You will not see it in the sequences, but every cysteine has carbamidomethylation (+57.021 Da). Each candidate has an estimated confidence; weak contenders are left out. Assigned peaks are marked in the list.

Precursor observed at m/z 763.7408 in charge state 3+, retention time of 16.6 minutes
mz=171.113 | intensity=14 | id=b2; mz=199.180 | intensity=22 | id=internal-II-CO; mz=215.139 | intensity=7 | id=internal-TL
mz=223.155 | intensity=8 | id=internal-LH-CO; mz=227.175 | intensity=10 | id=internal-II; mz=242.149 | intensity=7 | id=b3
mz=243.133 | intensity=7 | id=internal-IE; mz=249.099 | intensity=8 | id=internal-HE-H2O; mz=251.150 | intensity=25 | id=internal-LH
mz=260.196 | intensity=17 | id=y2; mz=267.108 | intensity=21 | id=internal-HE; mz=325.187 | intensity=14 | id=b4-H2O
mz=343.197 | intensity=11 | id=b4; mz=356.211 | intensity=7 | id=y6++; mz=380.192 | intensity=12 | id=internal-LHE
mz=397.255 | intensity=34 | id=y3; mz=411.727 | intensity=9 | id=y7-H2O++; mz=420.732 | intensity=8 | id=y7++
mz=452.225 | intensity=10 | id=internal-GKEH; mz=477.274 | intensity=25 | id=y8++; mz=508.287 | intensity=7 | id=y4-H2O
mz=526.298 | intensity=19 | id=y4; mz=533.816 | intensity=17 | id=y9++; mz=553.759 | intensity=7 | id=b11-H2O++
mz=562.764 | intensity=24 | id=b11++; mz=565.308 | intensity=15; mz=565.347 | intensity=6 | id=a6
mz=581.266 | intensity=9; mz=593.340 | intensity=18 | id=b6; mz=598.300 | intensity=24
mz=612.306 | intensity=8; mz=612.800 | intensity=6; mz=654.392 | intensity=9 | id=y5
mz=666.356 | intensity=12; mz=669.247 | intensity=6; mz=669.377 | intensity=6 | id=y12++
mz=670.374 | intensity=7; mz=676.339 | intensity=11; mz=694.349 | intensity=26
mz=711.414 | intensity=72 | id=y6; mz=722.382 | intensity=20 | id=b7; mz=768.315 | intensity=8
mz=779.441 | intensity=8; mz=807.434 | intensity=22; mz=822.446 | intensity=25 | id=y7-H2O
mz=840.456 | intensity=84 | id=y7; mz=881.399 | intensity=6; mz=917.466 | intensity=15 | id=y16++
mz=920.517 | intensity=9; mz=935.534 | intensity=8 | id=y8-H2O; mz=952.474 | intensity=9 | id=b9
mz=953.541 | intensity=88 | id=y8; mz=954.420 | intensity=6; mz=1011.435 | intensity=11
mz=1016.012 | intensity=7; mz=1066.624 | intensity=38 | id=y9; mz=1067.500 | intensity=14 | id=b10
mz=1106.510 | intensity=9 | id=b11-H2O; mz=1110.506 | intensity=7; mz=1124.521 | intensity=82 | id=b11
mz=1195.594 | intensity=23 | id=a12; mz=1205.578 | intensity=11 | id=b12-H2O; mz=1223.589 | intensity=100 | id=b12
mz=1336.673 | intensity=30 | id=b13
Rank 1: LGATLHETEDGVIIEGKEHLK 0.99
Bonds covered: 17 of 20
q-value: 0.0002
Protein match: 3-phosphoshikimate 1-carboxyvinyltransferase (aroA, A3DGD9)
Position in protein: 354-374
Residues whose order the peaks leave open: L1-G2, T8-E9, L20-K21

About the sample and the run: The sample: organism: SEM1b microbial consortium (Ruminiclostridium thermocellum, Coprothermobacter proteolyticus, Methanothermobacter thermautotrophicus and others); material: cells from culture; medium: spruce cellulose medium; time: 13 h. Digestion enzyme: trypsin. Run on Q Exactive, fragmented with HCD.